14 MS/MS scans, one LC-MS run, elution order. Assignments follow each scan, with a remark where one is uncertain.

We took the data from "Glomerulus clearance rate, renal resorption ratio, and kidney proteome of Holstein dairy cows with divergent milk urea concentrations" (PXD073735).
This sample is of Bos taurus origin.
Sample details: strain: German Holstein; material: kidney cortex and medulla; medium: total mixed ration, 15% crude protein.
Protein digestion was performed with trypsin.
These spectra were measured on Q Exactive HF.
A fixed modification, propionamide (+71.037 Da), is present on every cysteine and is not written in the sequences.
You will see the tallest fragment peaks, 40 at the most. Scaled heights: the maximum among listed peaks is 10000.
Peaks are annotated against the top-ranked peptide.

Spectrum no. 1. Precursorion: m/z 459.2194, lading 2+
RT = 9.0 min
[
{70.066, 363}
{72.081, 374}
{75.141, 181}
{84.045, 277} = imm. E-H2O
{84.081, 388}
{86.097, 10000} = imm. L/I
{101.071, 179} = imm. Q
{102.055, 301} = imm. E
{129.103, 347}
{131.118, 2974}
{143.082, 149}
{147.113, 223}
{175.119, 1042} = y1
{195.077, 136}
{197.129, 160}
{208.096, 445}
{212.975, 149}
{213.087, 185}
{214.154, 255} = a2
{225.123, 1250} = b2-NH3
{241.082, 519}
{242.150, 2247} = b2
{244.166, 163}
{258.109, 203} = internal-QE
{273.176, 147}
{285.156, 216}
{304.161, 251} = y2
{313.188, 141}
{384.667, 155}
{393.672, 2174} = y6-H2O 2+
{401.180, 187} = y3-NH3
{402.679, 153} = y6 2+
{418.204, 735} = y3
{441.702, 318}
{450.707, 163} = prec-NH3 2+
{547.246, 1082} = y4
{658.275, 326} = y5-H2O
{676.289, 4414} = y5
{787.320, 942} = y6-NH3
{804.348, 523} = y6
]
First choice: LQEENER (prob. 99%)

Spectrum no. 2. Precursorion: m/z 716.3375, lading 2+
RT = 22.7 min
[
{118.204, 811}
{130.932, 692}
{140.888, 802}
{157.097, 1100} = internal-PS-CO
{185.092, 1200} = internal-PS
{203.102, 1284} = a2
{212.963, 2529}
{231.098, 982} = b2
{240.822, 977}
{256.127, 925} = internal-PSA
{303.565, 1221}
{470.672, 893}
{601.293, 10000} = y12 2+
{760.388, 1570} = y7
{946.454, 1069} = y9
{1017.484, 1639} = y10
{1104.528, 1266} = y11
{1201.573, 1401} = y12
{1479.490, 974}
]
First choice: TEPSAGEDGSQVVR (prob. 90%)

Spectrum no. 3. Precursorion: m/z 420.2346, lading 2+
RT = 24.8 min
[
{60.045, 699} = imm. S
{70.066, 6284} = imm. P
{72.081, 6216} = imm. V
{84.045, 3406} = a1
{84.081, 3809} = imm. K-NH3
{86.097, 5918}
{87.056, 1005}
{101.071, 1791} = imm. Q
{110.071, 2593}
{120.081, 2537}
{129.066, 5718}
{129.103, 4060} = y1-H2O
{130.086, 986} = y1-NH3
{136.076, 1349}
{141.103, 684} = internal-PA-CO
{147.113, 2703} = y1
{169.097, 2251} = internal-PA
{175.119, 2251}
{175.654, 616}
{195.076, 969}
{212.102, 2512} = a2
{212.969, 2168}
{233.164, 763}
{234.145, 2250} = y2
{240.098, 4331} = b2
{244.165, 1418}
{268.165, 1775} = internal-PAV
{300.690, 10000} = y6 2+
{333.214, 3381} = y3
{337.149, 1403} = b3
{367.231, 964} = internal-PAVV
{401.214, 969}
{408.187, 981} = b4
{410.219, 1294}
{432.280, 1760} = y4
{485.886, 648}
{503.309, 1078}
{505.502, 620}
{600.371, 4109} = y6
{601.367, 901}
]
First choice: [-17.0265]-QQPAVVSK (prob. 99%)

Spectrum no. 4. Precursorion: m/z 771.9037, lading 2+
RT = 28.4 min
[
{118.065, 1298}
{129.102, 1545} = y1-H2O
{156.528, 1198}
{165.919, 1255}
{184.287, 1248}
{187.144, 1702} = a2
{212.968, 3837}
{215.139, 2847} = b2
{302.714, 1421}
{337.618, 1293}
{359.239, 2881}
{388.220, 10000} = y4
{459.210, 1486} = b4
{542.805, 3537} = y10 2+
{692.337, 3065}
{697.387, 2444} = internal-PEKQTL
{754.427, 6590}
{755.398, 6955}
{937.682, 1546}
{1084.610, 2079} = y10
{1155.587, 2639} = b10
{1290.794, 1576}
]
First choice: LTEDPEKQTLPGSK (prob. 60%)

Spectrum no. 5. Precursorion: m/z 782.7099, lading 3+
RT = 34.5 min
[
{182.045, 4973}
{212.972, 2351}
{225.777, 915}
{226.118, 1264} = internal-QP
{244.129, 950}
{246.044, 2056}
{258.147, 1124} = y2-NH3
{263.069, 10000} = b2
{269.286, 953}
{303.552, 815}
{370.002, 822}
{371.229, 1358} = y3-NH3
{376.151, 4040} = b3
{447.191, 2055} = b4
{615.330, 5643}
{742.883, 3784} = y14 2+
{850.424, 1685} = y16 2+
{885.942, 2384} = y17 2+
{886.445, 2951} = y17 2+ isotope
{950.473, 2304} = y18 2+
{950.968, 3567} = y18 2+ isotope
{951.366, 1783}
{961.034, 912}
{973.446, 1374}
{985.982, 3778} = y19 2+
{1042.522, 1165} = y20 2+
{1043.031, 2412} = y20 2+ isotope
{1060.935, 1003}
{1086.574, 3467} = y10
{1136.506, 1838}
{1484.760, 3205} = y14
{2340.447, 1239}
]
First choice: DM[+15.9949]IAEASQPATEPSKEDAALQK (prob. 90%)

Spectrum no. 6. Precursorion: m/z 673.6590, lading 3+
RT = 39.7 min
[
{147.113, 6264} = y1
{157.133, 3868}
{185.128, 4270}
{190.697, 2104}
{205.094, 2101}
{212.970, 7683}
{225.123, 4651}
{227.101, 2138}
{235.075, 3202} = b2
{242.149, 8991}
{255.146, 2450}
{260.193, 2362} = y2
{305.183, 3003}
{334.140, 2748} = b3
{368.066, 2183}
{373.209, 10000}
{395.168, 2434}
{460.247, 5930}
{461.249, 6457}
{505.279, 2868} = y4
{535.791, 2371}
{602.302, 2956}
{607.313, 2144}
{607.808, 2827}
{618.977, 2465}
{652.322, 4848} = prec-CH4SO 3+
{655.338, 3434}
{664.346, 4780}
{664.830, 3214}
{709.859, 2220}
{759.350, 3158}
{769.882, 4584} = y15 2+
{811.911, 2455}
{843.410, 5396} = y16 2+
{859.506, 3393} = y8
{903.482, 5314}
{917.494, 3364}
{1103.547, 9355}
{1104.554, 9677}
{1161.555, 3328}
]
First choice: M[+15.9949]SVFGHSM[+15.9949]GGHGALICALK (prob. 90%)

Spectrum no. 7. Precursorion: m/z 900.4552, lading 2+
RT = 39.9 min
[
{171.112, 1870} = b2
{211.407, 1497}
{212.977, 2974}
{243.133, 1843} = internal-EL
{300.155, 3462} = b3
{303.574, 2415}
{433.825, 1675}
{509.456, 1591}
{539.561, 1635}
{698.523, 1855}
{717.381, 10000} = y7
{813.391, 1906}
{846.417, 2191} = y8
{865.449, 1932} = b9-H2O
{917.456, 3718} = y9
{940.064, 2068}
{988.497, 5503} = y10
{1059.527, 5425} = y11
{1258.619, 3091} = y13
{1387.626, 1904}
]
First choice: VAELEAQAAAEPASVSEK (prob. 90%)

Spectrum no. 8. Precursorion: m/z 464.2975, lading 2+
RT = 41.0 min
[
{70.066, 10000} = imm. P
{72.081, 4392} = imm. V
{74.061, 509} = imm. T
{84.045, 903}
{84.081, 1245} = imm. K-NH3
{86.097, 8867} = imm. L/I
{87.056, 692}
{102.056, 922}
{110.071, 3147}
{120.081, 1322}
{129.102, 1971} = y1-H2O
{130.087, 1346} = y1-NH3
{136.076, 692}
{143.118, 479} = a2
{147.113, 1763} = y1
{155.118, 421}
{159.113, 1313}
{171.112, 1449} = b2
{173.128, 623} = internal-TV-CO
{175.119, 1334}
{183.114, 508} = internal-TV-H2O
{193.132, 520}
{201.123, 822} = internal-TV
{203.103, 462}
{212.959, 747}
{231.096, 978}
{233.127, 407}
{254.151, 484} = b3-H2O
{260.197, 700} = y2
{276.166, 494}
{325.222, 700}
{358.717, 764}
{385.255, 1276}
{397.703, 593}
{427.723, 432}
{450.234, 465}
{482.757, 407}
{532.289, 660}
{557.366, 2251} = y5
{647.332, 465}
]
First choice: LGTVPVTIK (prob. 99%)

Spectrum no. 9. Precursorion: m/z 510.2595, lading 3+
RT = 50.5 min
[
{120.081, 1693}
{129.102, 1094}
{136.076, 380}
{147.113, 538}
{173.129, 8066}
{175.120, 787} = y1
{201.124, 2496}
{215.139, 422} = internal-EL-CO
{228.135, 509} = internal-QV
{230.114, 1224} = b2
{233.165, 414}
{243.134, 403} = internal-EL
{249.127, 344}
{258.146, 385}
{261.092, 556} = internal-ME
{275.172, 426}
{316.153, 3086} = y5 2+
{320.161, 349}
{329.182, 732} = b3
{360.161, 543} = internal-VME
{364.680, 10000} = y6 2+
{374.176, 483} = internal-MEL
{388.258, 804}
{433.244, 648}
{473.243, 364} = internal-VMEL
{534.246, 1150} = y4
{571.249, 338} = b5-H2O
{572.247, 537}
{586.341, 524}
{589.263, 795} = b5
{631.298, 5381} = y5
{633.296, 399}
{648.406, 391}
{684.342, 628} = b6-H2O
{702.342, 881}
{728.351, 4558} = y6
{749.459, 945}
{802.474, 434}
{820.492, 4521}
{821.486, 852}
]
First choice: TQVMELVPPANCR (prob. 99%)

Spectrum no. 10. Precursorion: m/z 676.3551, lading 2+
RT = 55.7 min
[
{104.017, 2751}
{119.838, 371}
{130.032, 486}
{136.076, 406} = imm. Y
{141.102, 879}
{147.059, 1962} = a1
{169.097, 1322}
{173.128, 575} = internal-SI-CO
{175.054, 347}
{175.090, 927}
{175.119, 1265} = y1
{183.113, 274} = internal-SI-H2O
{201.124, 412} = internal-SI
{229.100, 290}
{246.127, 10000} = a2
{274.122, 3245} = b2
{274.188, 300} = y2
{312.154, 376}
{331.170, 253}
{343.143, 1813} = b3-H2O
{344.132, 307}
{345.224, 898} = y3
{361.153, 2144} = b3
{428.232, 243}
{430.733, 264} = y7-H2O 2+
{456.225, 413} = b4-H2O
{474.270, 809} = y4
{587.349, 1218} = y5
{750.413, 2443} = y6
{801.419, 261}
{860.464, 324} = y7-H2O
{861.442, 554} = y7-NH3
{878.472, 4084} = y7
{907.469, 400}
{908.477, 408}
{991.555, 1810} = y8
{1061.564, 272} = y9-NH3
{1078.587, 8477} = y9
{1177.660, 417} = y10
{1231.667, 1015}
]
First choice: CVSIQYLEAVR (prob. 99%)

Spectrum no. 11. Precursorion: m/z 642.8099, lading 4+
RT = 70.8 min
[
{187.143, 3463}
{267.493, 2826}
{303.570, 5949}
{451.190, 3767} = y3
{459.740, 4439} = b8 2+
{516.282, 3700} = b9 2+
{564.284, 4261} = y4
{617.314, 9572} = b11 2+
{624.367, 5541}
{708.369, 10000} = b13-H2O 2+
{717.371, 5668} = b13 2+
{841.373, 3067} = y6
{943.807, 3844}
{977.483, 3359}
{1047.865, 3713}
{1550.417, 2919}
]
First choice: LRIPDDHAISDLSMYNYIEM[+15.9949]R (prob. 90%)

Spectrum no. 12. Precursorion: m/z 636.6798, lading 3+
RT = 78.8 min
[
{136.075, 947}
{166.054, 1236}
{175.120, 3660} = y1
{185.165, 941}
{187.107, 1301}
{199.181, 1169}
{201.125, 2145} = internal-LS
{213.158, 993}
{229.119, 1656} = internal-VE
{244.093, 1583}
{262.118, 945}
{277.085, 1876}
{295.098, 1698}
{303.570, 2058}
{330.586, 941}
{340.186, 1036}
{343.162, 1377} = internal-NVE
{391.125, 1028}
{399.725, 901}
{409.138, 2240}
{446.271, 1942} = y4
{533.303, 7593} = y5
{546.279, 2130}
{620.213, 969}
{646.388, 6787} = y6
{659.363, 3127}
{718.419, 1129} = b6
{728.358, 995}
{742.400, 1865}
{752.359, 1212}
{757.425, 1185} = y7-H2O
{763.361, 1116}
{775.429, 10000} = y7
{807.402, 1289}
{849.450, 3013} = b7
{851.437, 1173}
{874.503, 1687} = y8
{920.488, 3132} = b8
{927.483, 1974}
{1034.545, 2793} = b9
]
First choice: KLEFLSMANVELSSLAR (prob. 99%)

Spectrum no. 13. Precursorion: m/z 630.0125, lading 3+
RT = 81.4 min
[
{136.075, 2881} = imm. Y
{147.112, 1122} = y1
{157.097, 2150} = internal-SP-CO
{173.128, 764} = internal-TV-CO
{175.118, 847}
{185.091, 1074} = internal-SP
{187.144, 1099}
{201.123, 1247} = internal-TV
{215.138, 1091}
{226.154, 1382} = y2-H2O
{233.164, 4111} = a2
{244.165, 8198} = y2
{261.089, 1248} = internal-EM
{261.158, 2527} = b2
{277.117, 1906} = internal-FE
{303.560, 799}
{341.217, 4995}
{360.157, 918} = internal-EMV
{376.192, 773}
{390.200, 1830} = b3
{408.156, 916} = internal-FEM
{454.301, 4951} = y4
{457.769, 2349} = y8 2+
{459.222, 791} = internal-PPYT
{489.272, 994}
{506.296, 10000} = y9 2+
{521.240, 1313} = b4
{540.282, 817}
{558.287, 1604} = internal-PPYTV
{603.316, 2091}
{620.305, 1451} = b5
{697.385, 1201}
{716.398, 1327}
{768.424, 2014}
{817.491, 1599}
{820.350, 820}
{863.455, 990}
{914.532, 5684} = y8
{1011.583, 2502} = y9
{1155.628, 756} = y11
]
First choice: LFEMVLGSPPYTVPLPK (prob. 99%)

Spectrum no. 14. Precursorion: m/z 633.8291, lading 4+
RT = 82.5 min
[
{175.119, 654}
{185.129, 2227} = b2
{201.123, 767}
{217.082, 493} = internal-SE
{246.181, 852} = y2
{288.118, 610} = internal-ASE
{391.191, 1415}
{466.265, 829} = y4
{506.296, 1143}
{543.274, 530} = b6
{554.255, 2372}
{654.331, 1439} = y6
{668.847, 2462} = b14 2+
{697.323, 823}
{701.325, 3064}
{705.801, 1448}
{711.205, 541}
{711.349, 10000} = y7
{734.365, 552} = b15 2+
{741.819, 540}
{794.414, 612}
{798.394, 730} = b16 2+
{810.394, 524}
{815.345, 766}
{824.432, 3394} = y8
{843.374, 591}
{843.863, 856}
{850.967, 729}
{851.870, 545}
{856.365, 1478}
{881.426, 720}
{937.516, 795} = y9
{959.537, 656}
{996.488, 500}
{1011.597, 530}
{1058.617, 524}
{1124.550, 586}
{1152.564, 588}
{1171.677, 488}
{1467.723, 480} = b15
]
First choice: LAASEAATAITHQAMQILGGMGYVK (prob. 90%)